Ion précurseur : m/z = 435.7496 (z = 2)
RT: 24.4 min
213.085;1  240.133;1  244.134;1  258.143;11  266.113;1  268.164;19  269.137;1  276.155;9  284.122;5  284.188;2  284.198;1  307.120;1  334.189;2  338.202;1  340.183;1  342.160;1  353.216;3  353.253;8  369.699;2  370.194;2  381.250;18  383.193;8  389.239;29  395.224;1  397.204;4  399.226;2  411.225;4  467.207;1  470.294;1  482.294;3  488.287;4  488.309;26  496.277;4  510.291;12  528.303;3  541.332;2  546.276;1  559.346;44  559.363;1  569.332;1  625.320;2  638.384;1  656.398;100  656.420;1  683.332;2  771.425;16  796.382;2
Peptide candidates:
1. VDPAVLEK [confident]
Modified residues: none
Elemental formula: C39H67N9O13
Matched intensity: 82%
Backbone bonds with an ion: 6 of 7
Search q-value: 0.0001
Marked peaks: y6 at 656.398; y5 at 559.346; y3 at 389.239; y4 at 488.309; int PAV at 268.164; int PAVL at 381.250; y7 at 771.425; int PAVLE at 510.291; y2-H2O at 258.143; y2 at 276.155; b4 at 383.193; int DPA at 284.122; y5-H2O at 541.332; int DP at 213.085; y4-H2O at 470.294; int AVL at 284.198; y6-H2O at 638.384

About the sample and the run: Sample origin: Caulobacter vibrioides NA1000. The proteins were cleaved with trypsin. The data come from timsTOF Pro.